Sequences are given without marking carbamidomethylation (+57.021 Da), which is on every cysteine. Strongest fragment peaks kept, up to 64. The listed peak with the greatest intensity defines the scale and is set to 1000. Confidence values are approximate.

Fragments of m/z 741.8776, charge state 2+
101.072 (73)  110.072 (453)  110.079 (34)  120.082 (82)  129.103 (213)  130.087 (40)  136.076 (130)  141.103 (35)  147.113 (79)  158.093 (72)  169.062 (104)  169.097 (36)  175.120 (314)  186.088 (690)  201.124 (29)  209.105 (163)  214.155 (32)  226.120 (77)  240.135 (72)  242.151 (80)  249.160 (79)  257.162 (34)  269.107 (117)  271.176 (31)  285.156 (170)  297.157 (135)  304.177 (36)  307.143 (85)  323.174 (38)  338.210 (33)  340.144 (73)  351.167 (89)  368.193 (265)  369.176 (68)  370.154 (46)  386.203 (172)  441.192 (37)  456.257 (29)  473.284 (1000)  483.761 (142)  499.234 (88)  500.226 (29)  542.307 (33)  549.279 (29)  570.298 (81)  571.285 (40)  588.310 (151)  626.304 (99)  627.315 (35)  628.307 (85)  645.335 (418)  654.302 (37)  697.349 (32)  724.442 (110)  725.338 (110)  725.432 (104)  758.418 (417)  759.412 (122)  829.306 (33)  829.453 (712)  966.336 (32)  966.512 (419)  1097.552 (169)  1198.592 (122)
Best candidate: ANVTMHALGN[+0.9840]GQLR 0.99
Mods: deamidation on N10
Calculated monoisotopic mass: 1481.7409 Da
Precursor mass error: -0.2 ppm
Matched intensity: 79%
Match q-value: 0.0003
Source protein: RNA binding effector protein Scp160 (NCU03897, V5IM50)
Residues: 170-183
Taxon: Neurospora crassa
Stretches of unproven order: A1-N2, G11-L13
Fragment matches: [(101.072, "immonium Q"), (110.072, "immonium H"), (158.093, "a2"), (169.062, "b2-NH3"), (175.120, "y1"), (186.088, "b2"), (201.124, "int(VT)"), (209.105, "int(HA)"), (214.155, "int(QL-CO)"), (242.151, "int(QL)"), (257.162, "a3"), (269.107, "int(MH)"), (271.176, "y2-NH3"), (285.156, "b3"), (340.144, "int(MHA)"), (368.193, "b4-H2O"), (369.176, "b4-NH3"), (370.154, "int(TMH)"), (386.203, "b4"), (441.192, "int(TMHA)"), (456.257, "y4-NH3"), (473.284, "y4"), (483.761, "y9^2"), (499.234, "b5-H2O"), (549.279, "y10^2"), (571.285, "y5-NH3"), (588.310, "y5"), (626.304, "a6"), (628.307, "y6-NH3"), (645.335, "y6"), (654.302, "b6"), (697.349, "y13-H2O^2"), (725.338, "b7"), (758.418, "y7"), (829.453, "y8"), (966.512, "y9"), (1097.552, "y10"), (1198.592, "y11")]

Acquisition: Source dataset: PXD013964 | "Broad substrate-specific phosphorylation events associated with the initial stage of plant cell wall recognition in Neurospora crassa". The sample material stems from Neurospora crassa. Digestion protease: trypsin. The peptides were measured on Q Exactive.